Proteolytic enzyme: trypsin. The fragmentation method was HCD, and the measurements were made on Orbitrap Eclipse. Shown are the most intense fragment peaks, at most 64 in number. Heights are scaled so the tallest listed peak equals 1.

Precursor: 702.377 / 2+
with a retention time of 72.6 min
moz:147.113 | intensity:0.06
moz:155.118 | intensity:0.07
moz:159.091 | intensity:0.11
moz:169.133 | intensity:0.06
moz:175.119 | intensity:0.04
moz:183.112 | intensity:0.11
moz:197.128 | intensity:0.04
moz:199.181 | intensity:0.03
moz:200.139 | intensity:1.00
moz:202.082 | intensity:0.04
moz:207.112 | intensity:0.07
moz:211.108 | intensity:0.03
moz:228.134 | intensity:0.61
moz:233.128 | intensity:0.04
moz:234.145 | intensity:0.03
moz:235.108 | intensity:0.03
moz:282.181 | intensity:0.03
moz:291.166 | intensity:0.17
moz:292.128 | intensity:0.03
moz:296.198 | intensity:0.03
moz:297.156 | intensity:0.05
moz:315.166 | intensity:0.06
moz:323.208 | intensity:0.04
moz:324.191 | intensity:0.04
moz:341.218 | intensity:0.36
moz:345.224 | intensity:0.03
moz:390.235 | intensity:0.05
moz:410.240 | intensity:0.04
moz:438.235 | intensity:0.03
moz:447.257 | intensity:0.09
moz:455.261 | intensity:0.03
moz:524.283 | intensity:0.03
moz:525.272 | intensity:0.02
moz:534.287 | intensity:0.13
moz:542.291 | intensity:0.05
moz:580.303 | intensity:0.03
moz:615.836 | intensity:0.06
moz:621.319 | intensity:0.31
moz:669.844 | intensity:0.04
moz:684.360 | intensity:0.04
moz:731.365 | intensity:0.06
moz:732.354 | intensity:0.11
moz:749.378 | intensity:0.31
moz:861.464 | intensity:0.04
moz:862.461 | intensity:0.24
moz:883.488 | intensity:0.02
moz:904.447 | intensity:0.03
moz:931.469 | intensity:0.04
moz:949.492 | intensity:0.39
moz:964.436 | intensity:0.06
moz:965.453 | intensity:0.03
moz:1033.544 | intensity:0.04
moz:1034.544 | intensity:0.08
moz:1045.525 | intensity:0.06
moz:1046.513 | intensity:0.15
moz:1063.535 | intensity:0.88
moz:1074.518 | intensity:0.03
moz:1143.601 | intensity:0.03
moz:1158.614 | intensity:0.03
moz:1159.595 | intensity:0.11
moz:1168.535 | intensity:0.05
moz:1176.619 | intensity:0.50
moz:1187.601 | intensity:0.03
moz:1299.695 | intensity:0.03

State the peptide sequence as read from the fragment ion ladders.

A neutral mass of 1402.739 Da follows from the precursor at m/z 702.377 with charge 2+.

Starting from water plus a proton (19.018), the y series reads from the C-terminus:
y1 147.113: +128.095 = K
y2 234.145: +87.032 = S
y3 291.166: +57.021 = G
y4 390.235: +99.069 = V
y5 447.257: +57.022 = G
y6 534.287: +87.030 = S
y7 621.319: +87.032 = S
y8 749.378: +128.059 = Q
y9 862.461: +113.083 = L/I
y10 949.492: +87.031 = S
y11 1063.535: +114.043 = N
y12 1176.619: +113.084 = L/I
Beyond the last y ion, up to the whole peptide (MH+): 227.13 = a gap (could be A + R, or L/I + N, or Q + V, in either order)

b-ion series, N-terminus onward, starting at 1.007 (a proton):
b2 228.134: +227.127 = a gap (could be A + R, or L/I + N, or Q + V, in either order)
b3 341.218: +113.084 = L/I
b4 455.261: +114.043 = N
b5 542.291: +87.030 = S

Combined: [227.127]LNSLQSSGVGSK. These steps give only the mass of each gap. Mass does not tell L from I, so L stands for either.

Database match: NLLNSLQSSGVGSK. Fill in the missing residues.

The gap of 227.127 is NL, calculated 227.127.
Calculated mass 1402.742 Da; observed 1402.739 Da.

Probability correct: 99%
Assigned peaks:
y1 147.113
y2 234.145
y3 291.166
y4 390.235
y5 447.257
y6 534.287
y7 621.319
y8 749.378
y9 862.461
y10 949.492
y11 1063.535
y12 1176.619
b2 228.134
b3 341.218
b4 455.261
b5 542.291
y8-H2O 731.365
y8-NH3 732.354
y11-H2O 1045.525
y11-NH3 1046.513
y12-H2O 1158.614
y12-NH3 1159.595
y12-NH3²⁺ 580.303
b2-NH3 211.108
b3-H2O 323.208
b3-NH3 324.191
b4-NH3 438.235
b5-H2O 524.283
a2 200.139
internal NS 202.082
internal LNS-H2O 297.156
internal LNS 315.166